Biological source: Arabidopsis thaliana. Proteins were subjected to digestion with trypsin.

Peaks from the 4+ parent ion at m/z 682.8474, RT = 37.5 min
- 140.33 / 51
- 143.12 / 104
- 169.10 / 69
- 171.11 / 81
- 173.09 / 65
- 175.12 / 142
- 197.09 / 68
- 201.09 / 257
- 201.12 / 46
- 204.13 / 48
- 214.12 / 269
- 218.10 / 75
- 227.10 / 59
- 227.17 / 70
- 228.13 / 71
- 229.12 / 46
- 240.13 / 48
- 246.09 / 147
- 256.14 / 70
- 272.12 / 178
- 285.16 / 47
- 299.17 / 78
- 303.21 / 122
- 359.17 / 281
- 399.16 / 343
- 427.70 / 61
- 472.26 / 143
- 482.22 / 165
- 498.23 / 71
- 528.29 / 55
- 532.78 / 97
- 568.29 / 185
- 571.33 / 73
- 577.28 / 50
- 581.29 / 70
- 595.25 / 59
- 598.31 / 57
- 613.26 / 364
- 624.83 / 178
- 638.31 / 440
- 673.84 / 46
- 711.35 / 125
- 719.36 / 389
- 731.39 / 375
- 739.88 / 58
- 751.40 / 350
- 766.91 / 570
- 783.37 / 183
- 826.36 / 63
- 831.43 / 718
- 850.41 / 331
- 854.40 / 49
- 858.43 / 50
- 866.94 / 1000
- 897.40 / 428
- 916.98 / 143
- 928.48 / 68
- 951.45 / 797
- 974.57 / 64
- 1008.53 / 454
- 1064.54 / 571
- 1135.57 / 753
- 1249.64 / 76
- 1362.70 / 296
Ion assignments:
175.12	y1 +R
303.21	y2 +K
719.36	y6
850.41	y7 +M
951.45	y8 +T
1064.54	y9 +L
532.78	y9^2+
1135.57	y10 +A
568.29	y10^2+
624.83	y11^2+ +L
1362.70	y12 +N
731.39	y13^2+ +V
766.91	y14^2+ +A
831.43	y15^2+ +E
866.94	y16^2+ +A
214.12	b2 +VN
711.35	b6
826.36	b7 +D
897.40	b8 +A
858.43	y16-NH3^2+
197.09	b2-NH3
595.25	b5-NH3
143.12	int. AV-CO
171.11	int. AV
173.09	int. AE-CO
201.09	int. AE
228.13	int. NL
272.12	int. AEA
285.16	int. AVN
299.17	int. NLA
399.16	int. PWD
498.23	int. PWDV
613.26	int. PWDVD
Proposed sequence: VNPWDVDAVAEAVNLALTMGETEKR (very strong, 99%)
Mods: none | Elemental formula: C118H190N32O40S | Precursor error: +2.5 ppm | Cleavages seen: 17 of 24 | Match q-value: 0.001 | Precursor neutral mass: 2727.360 Da | Order not shown by the fragments: V1-N2, P3-V6, G20-E23